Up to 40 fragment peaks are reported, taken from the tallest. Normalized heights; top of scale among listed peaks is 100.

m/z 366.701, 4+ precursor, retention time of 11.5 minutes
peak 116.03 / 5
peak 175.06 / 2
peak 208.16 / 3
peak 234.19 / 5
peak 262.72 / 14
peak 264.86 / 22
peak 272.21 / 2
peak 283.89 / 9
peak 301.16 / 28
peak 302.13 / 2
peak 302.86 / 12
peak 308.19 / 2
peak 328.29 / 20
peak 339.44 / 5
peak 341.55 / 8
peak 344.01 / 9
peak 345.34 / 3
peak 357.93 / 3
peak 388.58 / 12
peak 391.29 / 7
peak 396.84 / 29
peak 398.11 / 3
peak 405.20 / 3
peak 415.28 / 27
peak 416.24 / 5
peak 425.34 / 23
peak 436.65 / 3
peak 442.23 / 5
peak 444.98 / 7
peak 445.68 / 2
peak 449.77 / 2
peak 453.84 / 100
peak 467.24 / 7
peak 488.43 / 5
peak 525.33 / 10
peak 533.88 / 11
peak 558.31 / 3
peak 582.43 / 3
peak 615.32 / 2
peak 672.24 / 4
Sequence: [TMT6plex]-APC[Carbamidomethyl]GGHGRPGIR
Match probability: 0.99
Modified residues: a TMT 6/10/11-plex tag on the N-terminus and carbamidomethylation on C3; Chemical formula: C58[13C]4H103N22[15N]O16S; Backbone bonds with an ion: 9 of 11; Source protein: Hyaluronan and proteoglycan link protein 2 (Hapln2, Q9ESM3); Measured neutral mass: 1462.775 Da; Order not shown by the fragments: G7-R8, G10-I11
Fragment annotation: 175.06 y1, 264.86 y7³⁺, 283.89 y8³⁺, 301.16 b1, 302.86 y9³⁺, 328.29 y6²⁺, 341.55 b8³⁺, 345.34 y3, 388.58 y11³⁺ or y7-NH3²⁺, 396.84 y7²⁺, 398.11 b2, 405.20 b6²⁺, 442.23 y4, 453.84 y9²⁺, 533.88 y10²⁺, 558.31 b3, 582.43 y11²⁺, 615.32 b4, 672.24 b5

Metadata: Source organism: Mus musculus. Digestion: trypsin. Tandem mass spectra were obtained on Orbitrap Fusion Lumos by means of CID fragmentation. The fragment scans are low resolution (about ±0.5 m/z).